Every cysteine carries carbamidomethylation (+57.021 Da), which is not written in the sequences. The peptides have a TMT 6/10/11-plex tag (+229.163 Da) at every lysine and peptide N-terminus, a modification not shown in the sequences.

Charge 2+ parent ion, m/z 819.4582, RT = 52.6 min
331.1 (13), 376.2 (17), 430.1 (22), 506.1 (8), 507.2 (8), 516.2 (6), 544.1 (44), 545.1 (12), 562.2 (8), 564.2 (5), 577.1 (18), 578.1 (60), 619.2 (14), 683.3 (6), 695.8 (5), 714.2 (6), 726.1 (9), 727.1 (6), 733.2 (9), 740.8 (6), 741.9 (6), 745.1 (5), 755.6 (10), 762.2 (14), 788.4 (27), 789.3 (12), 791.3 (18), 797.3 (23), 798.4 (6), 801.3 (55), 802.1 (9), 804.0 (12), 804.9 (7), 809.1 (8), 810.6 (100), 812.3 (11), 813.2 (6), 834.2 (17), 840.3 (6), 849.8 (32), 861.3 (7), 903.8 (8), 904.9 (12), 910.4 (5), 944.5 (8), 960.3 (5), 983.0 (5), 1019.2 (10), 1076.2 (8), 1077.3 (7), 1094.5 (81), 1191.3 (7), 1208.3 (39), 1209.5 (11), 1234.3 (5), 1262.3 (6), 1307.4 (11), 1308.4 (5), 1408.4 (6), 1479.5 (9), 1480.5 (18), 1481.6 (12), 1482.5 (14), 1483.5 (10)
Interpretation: TVNPYTNGWK
Chance of being right: 0.98
Next best: nothing close
PTMs: only the fixed ones | Elemental formula: C70[13C]8H118N16[15N]2O20 | Calculated mass: 1636.8979 Da | Precursor error: +2.4 ppm | Intensity explained: 45% | From protein: RNA binding protein fox-1 homolog 1 (Rbfox1, Q9JJ43) | Protein positions: 200-209 | Species: Mus musculus | Observed mass: 1636.902 Da | Order not fixed by the main ion series: P4-Y5
Fragment matches:
331.1 13 b1
376.2 17 y1
430.1 22 b2
506.1 8 unknown
507.2 8 unknown
516.2 6 a3
544.1 44 b3
545.1 12 b3+i
562.2 8 y2
564.2 5 unknown
577.1 18 unknown
578.1 60 unknown
619.2 14 y3
683.3 6 unknown
695.8 5 unknown
714.2 6 unknown
726.1 9 unknown
727.1 6 unknown
733.2 9 y4
740.8 6 unknown
741.9 6 unknown
745.1 5 unknown
755.6 10 unknown
762.2 14 unknown
788.4 27 unknown
789.3 12 unknown
791.3 18 unknown
797.3 23 unknown
798.4 6 unknown
801.3 55 unknown
802.1 9 unknown
804.0 12 unknown
804.9 7 unknown
809.1 8 unknown
810.6 100 p-H2O^2
812.3 11 unknown
813.2 6 unknown
834.2 17 y5
840.3 6 unknown
849.8 32 unknown
861.3 7 unknown
903.8 8 unknown
904.9 12 unknown
910.4 5 unknown
944.5 8 unknown
960.3 5 unknown
983.0 5 unknown
1019.2 10 b7
1076.2 8 b8
1077.3 7 unknown
1094.5 81 y7
1191.3 7 y8-NH3
1208.3 39 y8
1209.5 11 y8+i
1234.3 5 unknown
1262.3 6 b9
1307.4 11 y9
1308.4 5 y9+i
1408.4 6 unknown
1479.5 9 unknown
1480.5 18 unknown
1481.6 12 unknown
1482.5 14 unknown
1483.5 10 unknown

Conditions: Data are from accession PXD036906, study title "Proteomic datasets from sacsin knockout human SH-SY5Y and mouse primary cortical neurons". This one is from Mus musculus. The protein sample was treated with trypsin for digestion. The technique used to fragment the peptides was CID. The fragment scans are low resolution (about ±0.5 m/z).